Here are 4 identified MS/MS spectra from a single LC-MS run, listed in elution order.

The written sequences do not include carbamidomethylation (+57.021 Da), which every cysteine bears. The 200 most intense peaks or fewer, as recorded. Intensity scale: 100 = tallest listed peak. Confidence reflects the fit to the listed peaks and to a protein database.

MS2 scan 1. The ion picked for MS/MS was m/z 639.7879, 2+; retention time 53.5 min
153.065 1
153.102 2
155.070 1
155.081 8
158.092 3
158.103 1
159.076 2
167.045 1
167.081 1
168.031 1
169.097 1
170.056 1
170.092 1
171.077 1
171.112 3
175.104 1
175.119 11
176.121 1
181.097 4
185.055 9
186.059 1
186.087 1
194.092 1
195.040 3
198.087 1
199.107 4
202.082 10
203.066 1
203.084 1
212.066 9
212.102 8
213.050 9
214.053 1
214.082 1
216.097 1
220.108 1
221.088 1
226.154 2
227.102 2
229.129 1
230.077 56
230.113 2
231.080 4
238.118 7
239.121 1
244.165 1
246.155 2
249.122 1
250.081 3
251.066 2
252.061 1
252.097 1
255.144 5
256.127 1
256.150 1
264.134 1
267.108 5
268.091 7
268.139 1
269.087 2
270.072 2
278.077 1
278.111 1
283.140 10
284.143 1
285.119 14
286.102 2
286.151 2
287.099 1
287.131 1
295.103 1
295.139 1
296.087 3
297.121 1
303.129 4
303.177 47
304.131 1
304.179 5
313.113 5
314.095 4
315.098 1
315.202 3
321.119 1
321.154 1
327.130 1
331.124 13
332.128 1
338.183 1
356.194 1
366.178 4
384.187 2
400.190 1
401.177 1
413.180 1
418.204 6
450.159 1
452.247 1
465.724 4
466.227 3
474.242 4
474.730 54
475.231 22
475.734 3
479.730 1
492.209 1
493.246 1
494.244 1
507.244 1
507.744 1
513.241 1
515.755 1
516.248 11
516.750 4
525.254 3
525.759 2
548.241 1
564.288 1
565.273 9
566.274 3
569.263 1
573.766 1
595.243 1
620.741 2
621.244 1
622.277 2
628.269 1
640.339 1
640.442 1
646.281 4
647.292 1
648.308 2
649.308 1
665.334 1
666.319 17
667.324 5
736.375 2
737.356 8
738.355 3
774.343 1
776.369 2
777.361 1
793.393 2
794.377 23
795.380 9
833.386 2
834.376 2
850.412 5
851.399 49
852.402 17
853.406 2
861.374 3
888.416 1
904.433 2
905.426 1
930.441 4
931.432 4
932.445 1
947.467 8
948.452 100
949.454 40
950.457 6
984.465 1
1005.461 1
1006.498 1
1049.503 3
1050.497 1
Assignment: DNTPGGATFN[+0.9840]GAR, probability 99%
Chemical formula: C52H79N17O21; Order not shown by the fragments: D1-N2
Peak identities: 948.45 y10; 230.08 b2; 474.73 y10++; 851.40 y9; 303.18 y3; 949.45 y10 M+1; 794.38 y8; 475.23 y10++ M+1; 852.40 y9 M+1; 666.32 y6; 331.12 b3; 516.25 y11-H2O++; 175.12 y1; 202.08 a2; 283.14 internal PGGA; 213.05 b2-NH3; 565.27 y5; 795.38 y8 M+1; 212.07 b2-H2O; 737.36 y7; 212.10 internal PGG; 155.08 internal PG; 238.12 internal TPG-H2O; 418.20 y4; 950.46 y10 M+2; 667.32 y6 M+1; 313.11 b3-H2O; 304.18 y3 M+1; 231.08 b2 M+1; 465.72 y10-H2O++; 930.44 y10-H2O; 181.10 internal TP-H2O; 199.11 internal TP; 516.75 y11-H2O++ M+1; 303.13 a3; 931.43 y10-NH3; 314.10 b3-NH3; 1049.50 y11; 525.25 y11++; 171.11 internal TP-CO; 466.23 y10-H2O++ M+1; 861.37 b9; 566.27 y5 M+1; 738.36 y7 M+1; 475.73 y10++ M+2; 158.09 y1-NH3; 525.76 y11++ M+1; 384.19 internal PGGAT; 834.38 y9-NH3; 648.31 y6-H2O; 833.39 y9-H2O; 246.16 y2; 776.37 y8-H2O; 230.11 internal GAT; 853.41 y9 M+2; 286.15 y3-NH3; 401.18 y4-NH3; 216.10 internal NT; 332.13 b3 M+1; 239.12 internal TPG-H2O M+1; 1050.50 y11 M+1; 229.13 y2-NH3; 214.05 b2-NH3 M+1; 315.10 b3-NH3 M+1; 548.24 y5-NH3; 595.24 b7-H2O; 649.31 y6-H2O M+1; 176.12 y1 M+1; 573.77 y12-NH3++; 198.09 internal NT-H2O; 256.13 internal TPG; 249.12 internal TF; 186.09 internal GGA; 284.14 internal PGGA M+1; 304.13 a3 M+1; 203.08 a2 M+1

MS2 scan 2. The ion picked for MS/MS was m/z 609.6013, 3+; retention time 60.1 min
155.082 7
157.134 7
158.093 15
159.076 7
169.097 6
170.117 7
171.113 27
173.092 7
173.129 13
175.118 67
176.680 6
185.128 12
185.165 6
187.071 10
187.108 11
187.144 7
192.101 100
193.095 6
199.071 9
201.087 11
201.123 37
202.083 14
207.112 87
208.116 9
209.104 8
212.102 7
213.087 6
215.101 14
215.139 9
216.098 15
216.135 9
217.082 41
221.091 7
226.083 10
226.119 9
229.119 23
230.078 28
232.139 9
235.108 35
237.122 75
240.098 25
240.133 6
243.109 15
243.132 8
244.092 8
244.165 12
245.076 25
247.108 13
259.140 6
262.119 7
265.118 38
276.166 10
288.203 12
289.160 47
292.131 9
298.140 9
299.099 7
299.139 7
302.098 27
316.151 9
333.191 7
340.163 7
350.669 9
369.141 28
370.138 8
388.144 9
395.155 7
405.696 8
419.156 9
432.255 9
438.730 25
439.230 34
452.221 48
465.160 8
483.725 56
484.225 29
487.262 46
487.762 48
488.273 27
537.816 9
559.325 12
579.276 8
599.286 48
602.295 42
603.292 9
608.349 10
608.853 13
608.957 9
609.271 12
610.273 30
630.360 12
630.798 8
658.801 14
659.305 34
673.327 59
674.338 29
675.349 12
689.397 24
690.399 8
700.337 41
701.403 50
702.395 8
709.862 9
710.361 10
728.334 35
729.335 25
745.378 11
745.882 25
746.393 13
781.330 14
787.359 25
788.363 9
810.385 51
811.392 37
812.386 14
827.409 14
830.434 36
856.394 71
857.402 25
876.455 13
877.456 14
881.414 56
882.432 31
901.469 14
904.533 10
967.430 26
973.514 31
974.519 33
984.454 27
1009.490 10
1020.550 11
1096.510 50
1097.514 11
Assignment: YTDEGYSQAHAYYTR at M+2, probability 99%
Chemical formula: C81H109N21O28; Order not shown by the fragments: Y1-T2, D3-E4, G5-Y6
Peak identities: 237.12 a2; 175.12 y1; 673.33 y5; 881.41 y7; 810.39 y6; 1096.51 y9; 602.30 y4; 265.12 b2; 811.39 y6 M+1; 439.23 y3; 659.31 y11++ M+1; 302.10 internal DEG; 158.09 y1-NH3; 658.80 y11++; 247.11 b2-H2O; 1097.51 y9 M+1; 1009.49 y8; 276.17 y2; 465.16 internal DEGY; 405.70 y6++; 259.14 y2-NH3

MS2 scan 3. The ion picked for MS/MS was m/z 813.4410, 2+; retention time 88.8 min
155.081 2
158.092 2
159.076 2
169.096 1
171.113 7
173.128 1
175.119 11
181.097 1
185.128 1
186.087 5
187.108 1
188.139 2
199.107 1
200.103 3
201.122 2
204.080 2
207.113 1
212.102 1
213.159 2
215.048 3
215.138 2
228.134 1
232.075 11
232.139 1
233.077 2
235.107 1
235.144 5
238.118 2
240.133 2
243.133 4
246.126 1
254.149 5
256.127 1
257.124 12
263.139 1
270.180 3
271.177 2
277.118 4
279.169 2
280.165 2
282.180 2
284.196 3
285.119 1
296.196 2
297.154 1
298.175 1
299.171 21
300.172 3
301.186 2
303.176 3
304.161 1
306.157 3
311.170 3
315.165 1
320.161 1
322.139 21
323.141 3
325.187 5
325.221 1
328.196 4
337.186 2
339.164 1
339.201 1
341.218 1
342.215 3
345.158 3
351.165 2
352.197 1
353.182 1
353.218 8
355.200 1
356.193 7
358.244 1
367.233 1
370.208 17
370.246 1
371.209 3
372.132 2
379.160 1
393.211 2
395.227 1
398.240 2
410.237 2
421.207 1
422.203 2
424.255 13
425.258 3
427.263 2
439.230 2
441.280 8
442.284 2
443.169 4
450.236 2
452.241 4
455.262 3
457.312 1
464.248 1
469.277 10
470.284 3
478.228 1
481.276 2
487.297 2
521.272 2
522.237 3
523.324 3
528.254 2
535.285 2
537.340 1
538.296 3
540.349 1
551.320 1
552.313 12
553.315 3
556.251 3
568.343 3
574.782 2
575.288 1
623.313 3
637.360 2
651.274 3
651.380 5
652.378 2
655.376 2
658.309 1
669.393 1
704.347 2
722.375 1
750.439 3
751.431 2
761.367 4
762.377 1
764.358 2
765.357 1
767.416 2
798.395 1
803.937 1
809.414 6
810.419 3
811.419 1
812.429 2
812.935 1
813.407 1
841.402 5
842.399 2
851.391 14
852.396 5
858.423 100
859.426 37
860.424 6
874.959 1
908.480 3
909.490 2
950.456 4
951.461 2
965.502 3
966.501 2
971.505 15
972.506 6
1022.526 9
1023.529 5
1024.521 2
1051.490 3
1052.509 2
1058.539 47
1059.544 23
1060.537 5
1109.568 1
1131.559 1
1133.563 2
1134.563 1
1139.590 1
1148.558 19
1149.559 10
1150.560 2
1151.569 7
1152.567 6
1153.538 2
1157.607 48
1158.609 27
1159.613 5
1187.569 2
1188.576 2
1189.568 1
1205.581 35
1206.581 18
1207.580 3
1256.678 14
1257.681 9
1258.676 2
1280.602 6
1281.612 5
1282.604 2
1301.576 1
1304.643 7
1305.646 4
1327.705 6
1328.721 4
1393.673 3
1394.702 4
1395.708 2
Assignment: LGQAVVSLPGGCAIGAR, probability 99%
Chemical formula: C69H120N22O21S; Order not shown by the fragments: L1-G2, G11-C12, A13-I14, G15-A16
Peak identities: 858.42 y9; 1157.61 y12; 1058.54 y11; 859.43 y9 M+1; 1158.61 y12 M+1; 1059.54 y11 M+1; 299.17 b3; 370.21 b4; 971.51 y10; 1256.68 y13; 257.12 internal GQA; 232.08 internal CA; 175.12 y1; 469.28 b5; 1257.68 y13 M+1; 441.28 a5; 171.11 b2; 356.19 internal GQAV; 1327.71 y14; 972.51 y10 M+1; 860.42 y9 M+2; 325.19 internal LPGG; 841.40 y9-NH3; 186.09 internal GQ; 1159.61 y12 M+2; 443.17 internal PGGCA; 761.37 y8; 568.34 b6; 303.18 y3; 200.10 internal QA; 345.16 internal CAI; 371.21 b4 M+1; 270.18 internal AVV; 342.22 a4; 470.28 b5 M+1; 300.17 b3 M+1; 556.25 internal PGGCAI; 751.43 b8-NH3; 398.24 internal QAVV; 155.08 internal PG; 204.08 internal CA-CO; 487.30 y5; 704.35 y7; 372.13 internal PGGC; 233.08 internal CA M+1; 158.09 y1-NH3; 271.18 a3; 201.12 internal SL; 442.28 a5 M+1; 637.36 b7-H2O; 280.17 internal SLP-H2O; 842.40 y9-NH3 M+1; 1258.68 y13 M+2; 655.38 b7; 173.13 internal SL-CO; 185.13 internal AI; 353.18 b4-NH3; 212.10 internal PGG; 298.18 internal SLP; 540.35 a6; 551.32 b6-NH3; 762.38 y8 M+1; 169.10 internal VS-H2O; 1139.59 b12; 352.20 b4-H2O; 187.11 internal VS

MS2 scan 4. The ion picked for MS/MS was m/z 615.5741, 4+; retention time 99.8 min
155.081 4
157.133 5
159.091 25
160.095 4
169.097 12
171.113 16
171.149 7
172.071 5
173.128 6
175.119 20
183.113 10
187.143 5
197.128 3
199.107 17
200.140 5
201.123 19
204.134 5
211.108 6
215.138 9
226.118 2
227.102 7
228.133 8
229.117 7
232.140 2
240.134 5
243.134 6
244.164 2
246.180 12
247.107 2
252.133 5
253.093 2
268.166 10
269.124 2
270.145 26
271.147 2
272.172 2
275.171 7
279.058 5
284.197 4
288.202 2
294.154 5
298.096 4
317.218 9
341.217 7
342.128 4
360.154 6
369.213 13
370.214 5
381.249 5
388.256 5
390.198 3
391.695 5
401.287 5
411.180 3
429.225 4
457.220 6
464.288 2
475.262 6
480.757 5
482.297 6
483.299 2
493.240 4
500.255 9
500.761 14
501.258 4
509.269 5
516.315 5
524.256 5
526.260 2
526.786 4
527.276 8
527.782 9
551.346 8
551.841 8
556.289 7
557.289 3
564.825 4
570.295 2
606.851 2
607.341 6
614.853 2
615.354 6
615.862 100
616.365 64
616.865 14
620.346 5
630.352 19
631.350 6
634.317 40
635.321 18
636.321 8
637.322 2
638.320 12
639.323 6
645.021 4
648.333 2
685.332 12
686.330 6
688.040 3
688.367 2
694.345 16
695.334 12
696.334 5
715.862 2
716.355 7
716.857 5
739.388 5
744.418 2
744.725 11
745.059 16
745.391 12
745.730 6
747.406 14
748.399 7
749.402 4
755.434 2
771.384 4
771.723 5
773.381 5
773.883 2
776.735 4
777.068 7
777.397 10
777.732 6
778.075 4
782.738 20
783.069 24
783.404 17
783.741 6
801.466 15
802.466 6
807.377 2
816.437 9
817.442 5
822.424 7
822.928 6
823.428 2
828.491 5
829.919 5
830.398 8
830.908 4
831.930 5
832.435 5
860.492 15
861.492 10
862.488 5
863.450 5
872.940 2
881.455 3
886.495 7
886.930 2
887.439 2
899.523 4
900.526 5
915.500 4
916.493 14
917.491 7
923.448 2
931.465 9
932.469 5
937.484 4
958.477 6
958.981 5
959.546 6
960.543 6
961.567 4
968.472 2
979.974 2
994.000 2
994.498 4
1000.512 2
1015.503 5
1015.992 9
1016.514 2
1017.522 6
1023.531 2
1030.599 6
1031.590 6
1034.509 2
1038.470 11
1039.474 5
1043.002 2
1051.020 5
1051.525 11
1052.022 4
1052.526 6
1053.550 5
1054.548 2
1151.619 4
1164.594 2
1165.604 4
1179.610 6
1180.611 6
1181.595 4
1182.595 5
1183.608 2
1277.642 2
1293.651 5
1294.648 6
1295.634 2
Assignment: INGNEIRPGNVLEHN[+0.9840]GGLWAAVK, probability 90%
Chemical formula: C108H171N33O33; Order not shown by the fragments: G3-R7, P8-V11, L18-W19, V22-K23
Peak identities: 159.09 imm W; 783.07 y22+++ M+1; 782.74 y22+++; 630.35 b12-H2O++; 783.40 y22+++ M+2; 745.06 y21+++ M+1; 801.47 y8; 916.49 y9; 246.18 y2; 745.39 y21+++ M+2; 744.73 y21+++; 317.22 y3; 527.78 y10++ M+1; 228.13 b2; 527.28 y10++; 917.49 y9 M+1; 745.73 y21+++ M+3; 783.74 y22+++ M+3; 211.11 b2-NH3; 802.47 y8 M+1; 388.26 y4; 829.92 b15++; 1053.55 y10; 200.14 a2; 1182.60 y11; 832.44 y16++ M+1; 831.93 y16++; 160.10 imm W M+1; 648.33 y12++; 1054.55 y10 M+1; 886.93 b17++; 1164.59 b11; 887.44 b17++ M+1; 1183.61 y11 M+1; 269.12 internal PGN; 1277.64 y12-H2O

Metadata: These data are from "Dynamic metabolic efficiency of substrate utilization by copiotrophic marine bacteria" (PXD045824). Species in the dataset: Alteromonas macleodii and Ruegeria pomeroyi DSS-3. Protein extracts, tryptic digest; trap and C18 Reprosil-Gold nanoLC column, 190 min formic acid/acetonitrile gradient; Orbitrap Fusion, orbitrap MS1 at 240000 resolution, data-dependent ion-trap MS/MS, label-free. Sample conditions: strain: DSS-3; material: cells; medium: acetate. The digestion used trypsin. MS instrument: Orbitrap Fusion.